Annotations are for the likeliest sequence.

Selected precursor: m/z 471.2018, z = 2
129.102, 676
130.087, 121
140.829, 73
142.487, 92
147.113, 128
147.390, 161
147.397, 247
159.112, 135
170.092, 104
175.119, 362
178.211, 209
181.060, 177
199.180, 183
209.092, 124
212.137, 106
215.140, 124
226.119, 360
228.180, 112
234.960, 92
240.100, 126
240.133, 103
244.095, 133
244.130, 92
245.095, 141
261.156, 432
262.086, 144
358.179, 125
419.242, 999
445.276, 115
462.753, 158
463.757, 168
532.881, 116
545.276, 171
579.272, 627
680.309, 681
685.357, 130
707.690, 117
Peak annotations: 419.242 -> y3 | 579.272 -> y4 | 175.119 -> y1 | 262.086 -> b2
Best candidate: NM[+15.9949]TC[+57.0215]PFR
Confidence: good, 95%
Mass error: -0.5 ppm
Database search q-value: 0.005
Measured neutral mass: 940.389 Da

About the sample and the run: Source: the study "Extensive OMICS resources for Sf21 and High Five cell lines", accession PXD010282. Species in the dataset: Spodoptera frugiperda and Trichoplusia ni. The sample: strain: High Five; material: cells; extract: tryptic peptides, high pH reversed-phase prefractionated; method: MaxQuant Andromeda peak list, HCD FTMS. The digestion used trypsin. Fragment m/z values are singly charged equivalents where a charge could be assigned, and as recorded otherwise.